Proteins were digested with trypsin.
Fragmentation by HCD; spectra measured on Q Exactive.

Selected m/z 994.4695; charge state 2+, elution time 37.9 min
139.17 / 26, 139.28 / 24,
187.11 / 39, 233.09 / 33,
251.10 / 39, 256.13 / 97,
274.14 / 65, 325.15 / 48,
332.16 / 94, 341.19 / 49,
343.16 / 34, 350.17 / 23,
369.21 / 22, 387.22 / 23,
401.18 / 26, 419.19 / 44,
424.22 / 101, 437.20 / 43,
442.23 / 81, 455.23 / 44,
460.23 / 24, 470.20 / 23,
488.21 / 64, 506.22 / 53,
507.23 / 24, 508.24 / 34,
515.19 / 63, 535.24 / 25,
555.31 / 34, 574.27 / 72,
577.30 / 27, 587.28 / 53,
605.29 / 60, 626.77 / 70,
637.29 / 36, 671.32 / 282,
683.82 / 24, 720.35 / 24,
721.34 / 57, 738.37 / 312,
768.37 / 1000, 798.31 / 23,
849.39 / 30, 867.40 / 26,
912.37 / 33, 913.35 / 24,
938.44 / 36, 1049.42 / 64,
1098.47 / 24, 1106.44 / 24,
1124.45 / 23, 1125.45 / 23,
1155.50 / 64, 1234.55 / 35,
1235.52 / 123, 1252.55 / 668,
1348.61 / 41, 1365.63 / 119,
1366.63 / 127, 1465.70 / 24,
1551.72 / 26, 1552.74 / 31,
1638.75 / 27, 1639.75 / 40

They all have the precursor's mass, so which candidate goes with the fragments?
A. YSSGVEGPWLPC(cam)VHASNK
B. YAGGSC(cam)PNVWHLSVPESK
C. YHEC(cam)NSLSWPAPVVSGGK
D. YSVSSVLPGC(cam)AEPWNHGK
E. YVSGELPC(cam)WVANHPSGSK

Candidate D: YSVSSVLPGC(cam)AEPWNHGK. Compare the matched b and y ions: 1 for A, 2 for B, 0 for C, 15 for D and 3 for E.

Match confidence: 0.99
Ion assignments: 187.11 y2-NH3, 233.09 b2-H2O, 251.10 b2, 256.13 internal SVS-H2O, 274.14 internal SVS, 332.16 b3-H2O, 341.19 y3, 350.17 b3, 387.22 internal SSVL, 419.19 b4-H2O, 437.20 b4, 455.23 y4, 506.22 b5-H2O, 515.19 internal PGC(cam)AE, 535.24 internal PWNH, 605.29 b6-H2O, 626.77 y11^2, 721.34 y6-NH3, 738.37 y6, 849.39 y7-H2O, 867.40 y7, 938.44 y8, 1098.47 y9, 1155.50 y10, 1234.55 y11-H2O, 1235.52 y11-NH3, 1252.55 y11, 1348.61 y12-NH3, 1365.63 y12, 1366.63 y12 isotope, 1551.72 y14, 1638.75 y15, 1639.75 y15 isotope